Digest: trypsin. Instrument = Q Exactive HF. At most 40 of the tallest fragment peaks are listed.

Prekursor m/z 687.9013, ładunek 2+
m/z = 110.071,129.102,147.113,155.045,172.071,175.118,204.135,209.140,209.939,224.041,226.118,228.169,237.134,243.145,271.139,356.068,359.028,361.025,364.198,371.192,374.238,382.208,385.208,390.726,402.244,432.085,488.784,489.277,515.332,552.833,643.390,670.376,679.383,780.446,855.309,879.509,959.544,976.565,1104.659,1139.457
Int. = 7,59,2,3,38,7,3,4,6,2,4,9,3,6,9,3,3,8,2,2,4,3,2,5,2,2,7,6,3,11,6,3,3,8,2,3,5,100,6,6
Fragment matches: y8 at 976.565, b2 at 172.071, y9^2 at 552.833, internal VK at 228.169, b3 at 271.139, y6 at 780.446, immonium H at 110.071, y8^2 at 488.784, y1 at 175.118, y5 at 643.390, a3 at 243.145, y9 at 1104.659, y8-17 at 959.544, y6^2 at 390.726, internal VH-28 at 209.140, b2-17 at 155.045, y4 at 515.332, y7 at 879.509, precursor-17^2 at 679.383, b4-17 at 382.208, internal VH at 237.134, y3 at 402.244
Putative peptide: GNVKPVHQLLNR
Chance of being right: 99%
Lower-ranked matches: -
Chemical formula: C60H103N21O16; Mass error: -0.8 ppm; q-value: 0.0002; Observed mass: 1373.788 Da; Order not shown by the fragments: G1-N2, L10-N11